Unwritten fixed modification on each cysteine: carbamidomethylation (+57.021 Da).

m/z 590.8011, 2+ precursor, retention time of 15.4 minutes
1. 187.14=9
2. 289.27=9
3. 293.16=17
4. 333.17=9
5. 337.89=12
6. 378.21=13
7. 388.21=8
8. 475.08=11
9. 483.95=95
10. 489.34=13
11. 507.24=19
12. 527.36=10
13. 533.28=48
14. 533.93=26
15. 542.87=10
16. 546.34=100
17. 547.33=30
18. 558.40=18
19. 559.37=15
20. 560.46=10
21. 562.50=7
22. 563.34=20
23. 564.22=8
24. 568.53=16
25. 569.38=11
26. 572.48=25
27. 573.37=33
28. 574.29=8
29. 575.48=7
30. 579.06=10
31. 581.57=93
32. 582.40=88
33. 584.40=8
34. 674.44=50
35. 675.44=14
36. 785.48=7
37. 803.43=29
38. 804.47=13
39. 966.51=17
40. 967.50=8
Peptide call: DVYEKGTVGGR
ID confidence: 0.99
Other possibilities: none
Modifications: none
Chemical formula: C50H81N15O18
Error: -0.6 ppm
Matched intensity: 62%
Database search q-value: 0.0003
Cleavage: one end was not made by the enzyme
Identified fragments:
1. 187.14=9 = a2
2. 289.27=9 = y3
3. 293.16=17 = unassigned
4. 333.17=9 = unassigned
5. 337.89=12 = y7 2+ or b6-H2O 2+
6. 378.21=13 = b3
7. 388.21=8 = y4
8. 475.08=11 = unassigned
9. 483.95=95 = y9 2+
10. 489.34=13 = y5
11. 507.24=19 = b4
12. 527.36=10 = unassigned
13. 533.28=48 = y10 2+
14. 533.93=26 = unassigned
15. 542.87=10 = unassigned
16. 546.34=100 = y6
17. 547.33=30 = y6 isotope
18. 558.40=18 = unassigned
19. 559.37=15 = unassigned
20. 560.46=10 = unassigned
21. 562.50=7 = unassigned
22. 563.34=20 = unassigned
23. 564.22=8 = unassigned
24. 568.53=16 = unassigned
25. 569.38=11 = unassigned
26. 572.48=25 = unassigned
27. 573.37=33 = unassigned
28. 574.29=8 = unassigned
29. 575.48=7 = unassigned
30. 579.06=10 = unassigned
31. 581.57=93 = precursor-H2O 2+
32. 582.40=88 = unassigned
33. 584.40=8 = unassigned
34. 674.44=50 = y7
35. 675.44=14 = y7 isotope
36. 785.48=7 = y8-H2O
37. 803.43=29 = y8
38. 804.47=13 = y8 isotope
39. 966.51=17 = y9
40. 967.50=8 = y9 isotope

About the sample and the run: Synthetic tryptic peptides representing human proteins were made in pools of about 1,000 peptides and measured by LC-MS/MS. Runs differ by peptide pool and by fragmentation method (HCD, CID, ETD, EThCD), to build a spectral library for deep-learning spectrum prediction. The sample: run type: standard; material: synthetic tryptic peptide pool. Fragmentation by CID; spectra measured on Orbitrap Fusion ETD. Fragments were measured at unit resolution, so match them within 0.5 m/z. Source: synthetic peptides.